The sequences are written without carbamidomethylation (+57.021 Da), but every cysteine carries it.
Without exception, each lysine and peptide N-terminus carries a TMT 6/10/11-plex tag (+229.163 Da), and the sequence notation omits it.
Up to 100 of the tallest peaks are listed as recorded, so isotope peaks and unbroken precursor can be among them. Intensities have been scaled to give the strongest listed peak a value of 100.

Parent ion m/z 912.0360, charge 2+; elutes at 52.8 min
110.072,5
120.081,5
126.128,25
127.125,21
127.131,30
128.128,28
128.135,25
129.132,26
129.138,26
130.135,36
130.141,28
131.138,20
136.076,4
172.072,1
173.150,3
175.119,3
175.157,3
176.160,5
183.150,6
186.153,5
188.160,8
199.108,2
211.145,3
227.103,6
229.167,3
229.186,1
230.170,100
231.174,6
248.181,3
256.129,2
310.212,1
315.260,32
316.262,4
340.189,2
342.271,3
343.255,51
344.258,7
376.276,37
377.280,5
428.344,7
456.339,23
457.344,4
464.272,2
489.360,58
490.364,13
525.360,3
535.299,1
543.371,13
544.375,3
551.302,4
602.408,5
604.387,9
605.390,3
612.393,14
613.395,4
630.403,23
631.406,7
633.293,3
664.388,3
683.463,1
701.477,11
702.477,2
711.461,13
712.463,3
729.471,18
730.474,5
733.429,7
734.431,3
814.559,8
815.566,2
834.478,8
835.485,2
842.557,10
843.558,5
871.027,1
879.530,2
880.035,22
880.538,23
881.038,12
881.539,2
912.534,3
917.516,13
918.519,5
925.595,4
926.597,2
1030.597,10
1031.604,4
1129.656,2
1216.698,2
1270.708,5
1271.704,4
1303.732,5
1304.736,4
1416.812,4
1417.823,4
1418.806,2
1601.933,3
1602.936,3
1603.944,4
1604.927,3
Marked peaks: 376.276 -> y1, 489.360 -> y2, 604.387 -> y3, 733.429 -> y4, 834.478 -> y5, 343.255 -> b1, 456.339 -> b2, 543.371 -> b3, 630.403 -> b4, 729.471 -> b5, 842.557 -> b6, 917.516 -> y6-CH4SO, 1030.597 -> y7-CH4SO, 1216.698 -> y9-CH4SO, 1303.732 -> y10-CH4SO, 1416.812 -> y11-CH4SO, 525.360 -> b3-H2O, 612.393 -> b4-H2O, 711.461 -> b5-H2O, 925.595 -> b7-CH4SO, 1270.708 -> b10-CH4SO, 315.260 -> a1, 428.344 -> a2, 602.408 -> a4, 701.477 -> a5, 814.559 -> a6, 880.035 -> prec-CH4SO++, 230.170 -> tag ion, 126.128 -> reporter, 127.125 -> reporter, 127.131 -> reporter, 128.128 -> reporter, 128.135 -> reporter, 129.132 -> reporter, 129.138 -> reporter, 130.135 -> reporter, 130.141 -> reporter, 131.138 -> reporter, 231.174 -> tag ion M+1, 316.262 -> a1 M+1, 344.258 -> b1 M+1, 377.280 -> y1 M+1, 457.344 -> b2 M+1, 490.364 -> y2 M+1, 544.375 -> b3 M+1, 605.390 -> y3 M+1, 613.395 -> b4-H2O M+1, 631.406 -> b4 M+1, 702.477 -> a5 M+1, 712.463 -> b5-H2O M+1, 730.474 -> b5 M+1, 734.431 -> y4 M+1, 815.566 -> a6 M+1, 835.485 -> y5 M+1, 843.558 -> b6 M+1, 880.538 -> prec-CH4SO++ M+1, 881.038 -> prec-CH4SO++ M+2, 881.539 -> prec-CH4SO++ M+3, 918.519 -> y6-CH4SO M+1, 926.597 -> b7-CH4SO M+1, 1031.604 -> y7-CH4SO M+1, 1271.704 -> b10-CH4SO M+1, 1304.736 -> y10-CH4SO M+1, 1417.823 -> y11-CH4SO M+1
Top hit: IISSVIM(ox)TEDIK
Conf.: 0.99
Other candidates: none found
Protein: Eukaryotic translation initiation factor 4 gamma 1 (Eif4g1, Q6NZJ6); Protein positions: 719-730; Species: Mus musculus; Precursor neutral mass: 1822.057 Da

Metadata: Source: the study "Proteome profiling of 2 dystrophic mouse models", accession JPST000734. Sampled organism(s): Mus musculus. Experimental condition: strain: C57BL/6 background; material: tibialis anterior muscle; health: mixed: healthy and Duchenne muscular dystrophy models; time: 80 weeks of age; multiplexed genotypes: wild type, mdx, mdx52 (3 mice each); fraction: IEF fraction 48. Protein cleavage by trypsin. The spectra come from Q Exactive, and fragmentation was by HCD.